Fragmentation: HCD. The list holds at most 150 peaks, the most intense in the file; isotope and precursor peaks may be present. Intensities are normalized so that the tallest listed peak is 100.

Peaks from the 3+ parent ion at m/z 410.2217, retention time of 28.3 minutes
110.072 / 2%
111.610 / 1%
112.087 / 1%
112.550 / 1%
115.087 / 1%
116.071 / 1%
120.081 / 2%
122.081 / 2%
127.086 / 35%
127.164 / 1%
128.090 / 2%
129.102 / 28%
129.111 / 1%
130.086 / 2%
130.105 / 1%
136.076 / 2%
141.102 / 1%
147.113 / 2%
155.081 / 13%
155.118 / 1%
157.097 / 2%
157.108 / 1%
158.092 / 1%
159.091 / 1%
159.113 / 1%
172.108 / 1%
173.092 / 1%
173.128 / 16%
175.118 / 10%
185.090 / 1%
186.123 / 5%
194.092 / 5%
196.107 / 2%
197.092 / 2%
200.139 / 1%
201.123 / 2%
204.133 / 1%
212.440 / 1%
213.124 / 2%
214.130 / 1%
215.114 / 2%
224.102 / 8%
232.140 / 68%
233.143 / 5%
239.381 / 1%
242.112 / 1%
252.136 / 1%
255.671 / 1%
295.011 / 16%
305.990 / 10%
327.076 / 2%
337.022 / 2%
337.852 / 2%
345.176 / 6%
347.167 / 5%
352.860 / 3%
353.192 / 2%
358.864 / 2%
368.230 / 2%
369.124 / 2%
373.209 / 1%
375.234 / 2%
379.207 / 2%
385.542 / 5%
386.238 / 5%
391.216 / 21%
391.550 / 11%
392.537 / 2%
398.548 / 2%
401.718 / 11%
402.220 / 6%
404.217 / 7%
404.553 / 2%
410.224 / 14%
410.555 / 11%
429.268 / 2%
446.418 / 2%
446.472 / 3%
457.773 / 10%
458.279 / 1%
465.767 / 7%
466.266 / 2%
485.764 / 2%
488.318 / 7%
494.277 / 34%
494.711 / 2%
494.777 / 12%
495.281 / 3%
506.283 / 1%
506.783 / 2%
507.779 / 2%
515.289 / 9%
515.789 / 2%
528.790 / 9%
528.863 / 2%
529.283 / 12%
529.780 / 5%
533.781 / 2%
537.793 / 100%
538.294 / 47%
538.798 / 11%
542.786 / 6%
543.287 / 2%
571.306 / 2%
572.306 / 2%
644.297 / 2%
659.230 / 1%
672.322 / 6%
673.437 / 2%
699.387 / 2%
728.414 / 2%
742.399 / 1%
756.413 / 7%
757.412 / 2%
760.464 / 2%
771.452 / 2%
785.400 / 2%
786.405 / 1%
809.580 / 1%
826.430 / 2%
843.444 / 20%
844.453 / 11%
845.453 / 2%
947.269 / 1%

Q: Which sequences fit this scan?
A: GPSGKLWRDGR
Match confidence: high

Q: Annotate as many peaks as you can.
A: 175.118 [y1], 232.140 [y2], 347.167 [y3], 252.136 [y4^2], 345.176 [y5^2], 401.718 [y6^2], 465.767 [y7^2], 494.277 [y8^2], 537.793 [y9^2], 358.864 [y9^3], 391.216 [y10^3], 155.081 [b2], 242.112 [b3], 157.108 [y1-H2O], 158.092 [y1-NH3], 214.130 [y2-H2O], 215.114 [y2-NH3], 672.322 [y5-NH3], 785.400 [y6-NH3], 485.764 [y8-NH3^2], 528.790 [y9-H2O^2], 529.283 [y9-NH3^2], 224.102 [b3-H2O], 127.086 [a2], 404.217 [parent-H2O^3], 410.224 [parent^3], 157.097 [internal PS-CO], 185.090 [internal PS], 186.123 [internal GK], 386.238 [internal SGKL], 112.087 [imm(R-NH3)], 159.091 [imm(W)], 128.090 [a2 M+1], 233.143 [y2 M+1], 391.550 [y10^3 M+1], 402.220 [y6^2 M+1], 404.553 [parent-H2O^3 M+1], 410.555 [parent^3 M+1], 466.266 [y7^2 M+1], 494.777 [y8^2 M+1], 495.281 [y8^2 M+2], 529.780 [y9-NH3^2 M+1], 538.294 [y9^2 M+1], 538.798 [y9^2 M+2], 786.405 [y6-NH3 M+1]